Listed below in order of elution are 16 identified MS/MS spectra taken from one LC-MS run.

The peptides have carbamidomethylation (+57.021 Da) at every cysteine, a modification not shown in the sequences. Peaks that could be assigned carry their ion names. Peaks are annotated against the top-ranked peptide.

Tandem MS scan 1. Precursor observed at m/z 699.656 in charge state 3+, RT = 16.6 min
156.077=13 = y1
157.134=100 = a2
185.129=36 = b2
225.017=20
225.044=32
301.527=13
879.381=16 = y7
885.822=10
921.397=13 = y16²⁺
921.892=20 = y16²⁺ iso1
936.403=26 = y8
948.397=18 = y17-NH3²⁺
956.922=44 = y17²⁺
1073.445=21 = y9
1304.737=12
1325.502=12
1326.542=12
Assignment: AIASTNTIHDHGHERGDEH (90%)
Matched intensity: 73%

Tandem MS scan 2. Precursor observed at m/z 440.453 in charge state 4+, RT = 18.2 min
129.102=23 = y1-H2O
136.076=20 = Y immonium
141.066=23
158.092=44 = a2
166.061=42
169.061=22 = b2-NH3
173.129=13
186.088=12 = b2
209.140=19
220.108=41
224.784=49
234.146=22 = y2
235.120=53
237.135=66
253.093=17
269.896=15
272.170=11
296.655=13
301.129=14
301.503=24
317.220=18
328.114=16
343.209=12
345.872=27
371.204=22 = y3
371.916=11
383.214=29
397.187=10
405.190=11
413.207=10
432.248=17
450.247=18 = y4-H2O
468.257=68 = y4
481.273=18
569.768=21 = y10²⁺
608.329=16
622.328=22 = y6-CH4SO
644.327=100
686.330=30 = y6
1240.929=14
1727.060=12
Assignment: NANSAYHDTVAM[+15.9949]PHSK (90%)
Matched intensity: 31%

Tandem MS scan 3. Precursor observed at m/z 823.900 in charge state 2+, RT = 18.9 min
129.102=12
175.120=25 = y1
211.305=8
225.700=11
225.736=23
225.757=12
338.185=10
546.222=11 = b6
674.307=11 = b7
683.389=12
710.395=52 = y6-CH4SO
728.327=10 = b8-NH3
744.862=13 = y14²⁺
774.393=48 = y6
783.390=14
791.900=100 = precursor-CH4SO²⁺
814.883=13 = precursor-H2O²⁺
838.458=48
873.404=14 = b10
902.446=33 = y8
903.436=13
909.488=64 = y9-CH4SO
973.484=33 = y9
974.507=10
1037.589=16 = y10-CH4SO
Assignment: ASGTNDKAGAPQNLM[+15.9949]R (90%)
Matched intensity: 72%

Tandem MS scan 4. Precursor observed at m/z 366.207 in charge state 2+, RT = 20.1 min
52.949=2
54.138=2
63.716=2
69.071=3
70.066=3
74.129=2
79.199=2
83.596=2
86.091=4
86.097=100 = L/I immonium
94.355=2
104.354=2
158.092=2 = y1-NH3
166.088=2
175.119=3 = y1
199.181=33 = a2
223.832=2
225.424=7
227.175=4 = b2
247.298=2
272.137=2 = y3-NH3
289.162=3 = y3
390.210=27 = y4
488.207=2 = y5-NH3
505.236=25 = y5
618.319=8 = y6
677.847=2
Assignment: ILDTGGR (99%)
Matched intensity: 83%

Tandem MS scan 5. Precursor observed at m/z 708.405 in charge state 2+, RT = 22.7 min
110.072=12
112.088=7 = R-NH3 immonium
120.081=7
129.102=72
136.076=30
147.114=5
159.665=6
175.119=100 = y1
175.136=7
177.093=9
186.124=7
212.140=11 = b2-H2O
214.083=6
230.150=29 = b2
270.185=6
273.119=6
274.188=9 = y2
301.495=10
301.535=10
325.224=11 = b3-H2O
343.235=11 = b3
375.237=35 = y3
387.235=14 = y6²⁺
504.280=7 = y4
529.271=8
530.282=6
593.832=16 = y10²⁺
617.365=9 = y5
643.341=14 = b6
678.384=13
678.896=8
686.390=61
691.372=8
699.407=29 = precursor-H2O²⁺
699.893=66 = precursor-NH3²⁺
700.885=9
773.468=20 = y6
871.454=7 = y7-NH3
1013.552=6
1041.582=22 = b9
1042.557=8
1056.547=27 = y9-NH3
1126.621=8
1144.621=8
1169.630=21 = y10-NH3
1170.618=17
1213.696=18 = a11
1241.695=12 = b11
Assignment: TKIGQDRIETVR (99%)
Matched intensity: 58%

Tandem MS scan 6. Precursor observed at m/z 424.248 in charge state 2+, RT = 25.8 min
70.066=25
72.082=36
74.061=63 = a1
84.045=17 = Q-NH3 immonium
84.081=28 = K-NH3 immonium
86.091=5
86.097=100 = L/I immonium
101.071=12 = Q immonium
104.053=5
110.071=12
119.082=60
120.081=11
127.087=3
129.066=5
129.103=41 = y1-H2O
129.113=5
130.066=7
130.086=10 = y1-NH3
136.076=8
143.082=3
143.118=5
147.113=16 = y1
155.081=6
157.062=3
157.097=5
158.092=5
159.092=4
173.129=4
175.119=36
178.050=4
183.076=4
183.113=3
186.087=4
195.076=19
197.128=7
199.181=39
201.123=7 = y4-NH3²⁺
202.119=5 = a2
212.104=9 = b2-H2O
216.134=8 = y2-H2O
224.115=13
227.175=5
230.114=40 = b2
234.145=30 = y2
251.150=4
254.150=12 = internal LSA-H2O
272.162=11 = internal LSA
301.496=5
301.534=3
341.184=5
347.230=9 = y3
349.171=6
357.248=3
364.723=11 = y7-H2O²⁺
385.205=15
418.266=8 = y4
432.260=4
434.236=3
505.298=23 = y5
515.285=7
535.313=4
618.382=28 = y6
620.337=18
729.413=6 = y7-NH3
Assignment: TQLSALSK (99%)
Matched intensity: 53%

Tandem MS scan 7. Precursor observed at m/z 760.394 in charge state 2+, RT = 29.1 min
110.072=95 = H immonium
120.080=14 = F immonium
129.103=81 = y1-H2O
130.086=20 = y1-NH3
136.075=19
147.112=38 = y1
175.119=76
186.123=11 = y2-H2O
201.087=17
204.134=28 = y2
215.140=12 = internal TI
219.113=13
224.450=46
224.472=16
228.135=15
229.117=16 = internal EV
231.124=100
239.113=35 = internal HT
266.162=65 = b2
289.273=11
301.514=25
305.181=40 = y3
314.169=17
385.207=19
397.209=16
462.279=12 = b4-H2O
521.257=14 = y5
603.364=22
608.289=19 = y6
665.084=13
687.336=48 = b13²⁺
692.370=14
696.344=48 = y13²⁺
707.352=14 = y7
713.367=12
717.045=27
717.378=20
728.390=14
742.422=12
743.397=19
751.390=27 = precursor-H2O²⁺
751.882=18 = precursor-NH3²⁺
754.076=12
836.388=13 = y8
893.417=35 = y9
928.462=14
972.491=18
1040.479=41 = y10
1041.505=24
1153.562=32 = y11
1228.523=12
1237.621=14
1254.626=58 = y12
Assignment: KHTIFGEVSSETGK (99%)
Matched intensity: 57%

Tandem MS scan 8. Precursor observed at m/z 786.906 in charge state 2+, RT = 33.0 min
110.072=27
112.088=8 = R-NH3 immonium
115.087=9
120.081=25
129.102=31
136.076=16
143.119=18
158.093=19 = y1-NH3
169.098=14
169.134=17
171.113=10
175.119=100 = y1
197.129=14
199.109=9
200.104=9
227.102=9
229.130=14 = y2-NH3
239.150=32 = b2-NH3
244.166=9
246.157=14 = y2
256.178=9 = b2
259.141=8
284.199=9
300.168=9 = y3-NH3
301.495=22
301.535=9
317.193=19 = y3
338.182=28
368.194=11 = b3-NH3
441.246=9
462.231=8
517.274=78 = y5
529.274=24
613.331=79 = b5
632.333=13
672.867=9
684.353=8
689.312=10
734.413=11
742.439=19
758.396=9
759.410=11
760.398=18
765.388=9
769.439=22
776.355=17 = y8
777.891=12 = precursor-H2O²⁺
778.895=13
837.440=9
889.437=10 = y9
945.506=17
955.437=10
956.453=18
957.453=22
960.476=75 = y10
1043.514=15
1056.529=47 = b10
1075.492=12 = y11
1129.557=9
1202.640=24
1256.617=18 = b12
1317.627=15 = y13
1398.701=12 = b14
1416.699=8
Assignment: VRELDALSGDAEAAR (99%)
Matched intensity: 50%

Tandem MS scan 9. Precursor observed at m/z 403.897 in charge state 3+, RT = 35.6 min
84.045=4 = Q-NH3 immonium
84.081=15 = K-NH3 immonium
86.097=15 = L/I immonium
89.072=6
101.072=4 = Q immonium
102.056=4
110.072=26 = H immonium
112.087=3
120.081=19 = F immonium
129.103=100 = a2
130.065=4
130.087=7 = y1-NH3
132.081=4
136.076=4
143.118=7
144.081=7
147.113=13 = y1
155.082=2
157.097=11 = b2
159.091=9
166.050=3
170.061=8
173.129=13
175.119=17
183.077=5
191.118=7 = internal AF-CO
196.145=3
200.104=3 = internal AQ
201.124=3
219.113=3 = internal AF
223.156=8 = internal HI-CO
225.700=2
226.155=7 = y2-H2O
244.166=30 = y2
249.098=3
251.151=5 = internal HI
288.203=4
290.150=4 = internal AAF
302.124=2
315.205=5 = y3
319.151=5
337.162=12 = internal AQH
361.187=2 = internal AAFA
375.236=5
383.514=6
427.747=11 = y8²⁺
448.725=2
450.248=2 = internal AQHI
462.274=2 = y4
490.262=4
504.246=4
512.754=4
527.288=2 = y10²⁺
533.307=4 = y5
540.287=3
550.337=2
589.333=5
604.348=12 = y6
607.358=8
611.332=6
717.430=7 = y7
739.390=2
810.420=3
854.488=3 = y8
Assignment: GVAQHIAAFAPK (99%)
Matched intensity: 67%

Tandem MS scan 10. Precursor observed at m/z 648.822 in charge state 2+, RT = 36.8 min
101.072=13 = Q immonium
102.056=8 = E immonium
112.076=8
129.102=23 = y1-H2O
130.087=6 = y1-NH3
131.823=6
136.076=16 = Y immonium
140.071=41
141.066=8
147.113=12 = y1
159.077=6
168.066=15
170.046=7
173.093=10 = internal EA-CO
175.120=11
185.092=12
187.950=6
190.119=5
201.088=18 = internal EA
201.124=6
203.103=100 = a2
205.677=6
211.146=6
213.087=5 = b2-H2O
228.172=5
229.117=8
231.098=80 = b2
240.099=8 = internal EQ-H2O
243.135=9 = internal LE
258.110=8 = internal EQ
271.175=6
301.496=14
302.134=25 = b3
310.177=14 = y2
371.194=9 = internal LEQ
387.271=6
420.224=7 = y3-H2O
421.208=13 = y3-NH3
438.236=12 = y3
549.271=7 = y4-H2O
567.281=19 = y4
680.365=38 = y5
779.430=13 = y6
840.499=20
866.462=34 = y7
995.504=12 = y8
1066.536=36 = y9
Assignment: TEAESVLEQYK (99%)
Matched intensity: 74%

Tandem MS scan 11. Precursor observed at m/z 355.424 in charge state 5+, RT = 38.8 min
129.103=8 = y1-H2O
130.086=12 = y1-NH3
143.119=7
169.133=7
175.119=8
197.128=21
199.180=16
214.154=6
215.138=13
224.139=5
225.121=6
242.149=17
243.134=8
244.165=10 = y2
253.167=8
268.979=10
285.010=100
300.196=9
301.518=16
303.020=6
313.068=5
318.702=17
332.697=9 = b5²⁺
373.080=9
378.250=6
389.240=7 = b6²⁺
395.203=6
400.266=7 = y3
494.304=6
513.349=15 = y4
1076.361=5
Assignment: KRHEILQLELLRPK (90%)
Matched intensity: 18%

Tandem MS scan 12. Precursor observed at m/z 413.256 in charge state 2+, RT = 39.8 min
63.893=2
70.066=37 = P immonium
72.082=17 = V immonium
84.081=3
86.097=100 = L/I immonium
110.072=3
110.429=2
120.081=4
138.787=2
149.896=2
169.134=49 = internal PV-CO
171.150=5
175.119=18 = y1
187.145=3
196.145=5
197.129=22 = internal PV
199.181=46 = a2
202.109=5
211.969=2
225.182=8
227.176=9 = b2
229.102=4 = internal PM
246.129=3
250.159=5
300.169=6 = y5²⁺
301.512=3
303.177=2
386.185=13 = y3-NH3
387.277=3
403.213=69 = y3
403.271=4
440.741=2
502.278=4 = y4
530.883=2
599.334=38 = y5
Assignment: ILPVPMR (98%)
Matched intensity: 86%

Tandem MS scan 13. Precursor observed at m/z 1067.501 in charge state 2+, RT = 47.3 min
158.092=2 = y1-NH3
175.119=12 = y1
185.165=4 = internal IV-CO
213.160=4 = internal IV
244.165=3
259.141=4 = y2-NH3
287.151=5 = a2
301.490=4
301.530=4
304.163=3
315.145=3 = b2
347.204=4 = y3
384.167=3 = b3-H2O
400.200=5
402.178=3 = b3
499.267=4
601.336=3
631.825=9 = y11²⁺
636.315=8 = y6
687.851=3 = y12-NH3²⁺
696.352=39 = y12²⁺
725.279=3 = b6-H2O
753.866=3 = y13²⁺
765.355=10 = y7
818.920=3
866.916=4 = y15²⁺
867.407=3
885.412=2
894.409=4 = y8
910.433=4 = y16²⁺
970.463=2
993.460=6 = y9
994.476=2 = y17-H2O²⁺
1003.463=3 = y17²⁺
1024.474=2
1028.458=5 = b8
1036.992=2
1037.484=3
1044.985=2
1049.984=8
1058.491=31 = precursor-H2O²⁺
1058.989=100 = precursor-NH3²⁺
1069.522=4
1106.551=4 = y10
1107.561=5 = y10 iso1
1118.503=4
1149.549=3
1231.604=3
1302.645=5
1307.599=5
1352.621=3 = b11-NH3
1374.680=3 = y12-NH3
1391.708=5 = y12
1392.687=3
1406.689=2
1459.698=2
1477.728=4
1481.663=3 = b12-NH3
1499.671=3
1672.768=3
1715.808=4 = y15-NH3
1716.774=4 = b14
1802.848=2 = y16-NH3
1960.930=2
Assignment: QWSPEDERIVEESMAATR (99%)
Matched intensity: 76%

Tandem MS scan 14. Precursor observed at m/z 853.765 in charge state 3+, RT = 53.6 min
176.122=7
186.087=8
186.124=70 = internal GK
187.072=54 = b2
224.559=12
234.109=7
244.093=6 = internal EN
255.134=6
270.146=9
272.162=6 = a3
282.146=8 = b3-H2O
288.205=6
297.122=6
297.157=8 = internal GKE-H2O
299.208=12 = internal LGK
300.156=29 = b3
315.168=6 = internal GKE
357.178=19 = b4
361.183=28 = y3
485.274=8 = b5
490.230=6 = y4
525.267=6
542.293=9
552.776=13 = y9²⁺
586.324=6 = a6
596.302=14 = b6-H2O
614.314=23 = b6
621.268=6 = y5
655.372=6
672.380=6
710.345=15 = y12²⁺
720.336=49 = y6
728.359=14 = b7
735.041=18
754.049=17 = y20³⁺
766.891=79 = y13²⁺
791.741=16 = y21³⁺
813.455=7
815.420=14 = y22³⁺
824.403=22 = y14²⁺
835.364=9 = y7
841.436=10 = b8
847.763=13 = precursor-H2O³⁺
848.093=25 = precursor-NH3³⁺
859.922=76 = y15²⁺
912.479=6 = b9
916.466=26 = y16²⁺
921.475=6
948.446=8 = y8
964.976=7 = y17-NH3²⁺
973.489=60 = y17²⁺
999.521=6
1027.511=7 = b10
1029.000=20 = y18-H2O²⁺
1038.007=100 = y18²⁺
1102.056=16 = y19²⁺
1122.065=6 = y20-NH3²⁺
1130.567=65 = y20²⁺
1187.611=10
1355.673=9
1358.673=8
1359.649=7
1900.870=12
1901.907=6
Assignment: DALGKENIADLSVERLDVMEADR (99%)
Matched intensity: 85%

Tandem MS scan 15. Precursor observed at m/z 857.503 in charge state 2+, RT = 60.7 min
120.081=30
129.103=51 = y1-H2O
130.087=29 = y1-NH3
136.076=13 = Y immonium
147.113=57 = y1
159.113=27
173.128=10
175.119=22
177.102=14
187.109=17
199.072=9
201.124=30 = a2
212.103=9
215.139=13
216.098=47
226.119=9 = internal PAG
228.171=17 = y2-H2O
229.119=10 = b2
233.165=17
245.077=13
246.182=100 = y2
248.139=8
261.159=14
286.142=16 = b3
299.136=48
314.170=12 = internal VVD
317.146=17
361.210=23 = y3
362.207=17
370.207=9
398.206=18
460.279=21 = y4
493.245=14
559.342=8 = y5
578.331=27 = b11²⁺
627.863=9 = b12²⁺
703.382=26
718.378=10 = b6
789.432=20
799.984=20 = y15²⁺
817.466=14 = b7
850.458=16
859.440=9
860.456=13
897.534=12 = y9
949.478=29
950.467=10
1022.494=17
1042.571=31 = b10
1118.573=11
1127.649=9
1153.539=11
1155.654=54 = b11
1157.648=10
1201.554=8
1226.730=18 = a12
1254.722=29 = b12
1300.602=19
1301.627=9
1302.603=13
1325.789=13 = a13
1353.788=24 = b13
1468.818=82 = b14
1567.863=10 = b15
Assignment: DLGYLRVPAGLVVDVK (99%)
Matched intensity: 55%

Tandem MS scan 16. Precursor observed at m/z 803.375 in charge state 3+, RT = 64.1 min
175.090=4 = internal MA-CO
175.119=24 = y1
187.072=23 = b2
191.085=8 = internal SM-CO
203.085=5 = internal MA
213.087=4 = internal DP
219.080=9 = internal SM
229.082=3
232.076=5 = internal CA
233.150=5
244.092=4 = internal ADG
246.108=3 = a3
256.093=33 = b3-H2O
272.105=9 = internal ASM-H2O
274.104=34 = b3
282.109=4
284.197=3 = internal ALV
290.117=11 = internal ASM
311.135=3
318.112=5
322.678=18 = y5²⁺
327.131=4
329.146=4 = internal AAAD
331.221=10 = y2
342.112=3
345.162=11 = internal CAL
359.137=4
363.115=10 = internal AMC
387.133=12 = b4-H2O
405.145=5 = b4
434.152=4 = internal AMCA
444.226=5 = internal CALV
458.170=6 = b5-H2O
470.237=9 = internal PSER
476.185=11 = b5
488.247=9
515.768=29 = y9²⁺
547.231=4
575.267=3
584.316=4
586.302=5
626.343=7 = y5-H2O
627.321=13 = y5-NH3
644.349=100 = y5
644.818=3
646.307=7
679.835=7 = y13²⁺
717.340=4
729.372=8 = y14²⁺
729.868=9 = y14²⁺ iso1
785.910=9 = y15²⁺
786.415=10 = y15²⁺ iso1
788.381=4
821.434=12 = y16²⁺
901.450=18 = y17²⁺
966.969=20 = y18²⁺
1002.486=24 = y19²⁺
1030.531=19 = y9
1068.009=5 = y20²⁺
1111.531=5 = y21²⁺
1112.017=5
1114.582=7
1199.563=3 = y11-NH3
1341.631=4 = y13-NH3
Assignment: DASMAMCALVAAADGTIDPSERR (99%)
Matched intensity: 87%

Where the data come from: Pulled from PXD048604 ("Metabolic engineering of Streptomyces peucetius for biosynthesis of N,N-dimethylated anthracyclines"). The sample material stems from Streptomyces peucetius subsp. caesius. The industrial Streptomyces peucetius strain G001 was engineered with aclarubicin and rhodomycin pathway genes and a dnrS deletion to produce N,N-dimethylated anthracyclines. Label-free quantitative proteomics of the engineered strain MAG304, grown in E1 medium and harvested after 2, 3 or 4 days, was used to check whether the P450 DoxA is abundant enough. Protease for the digest: trypsin. Spectra from Q Exactive HF, fragmentation method HCD.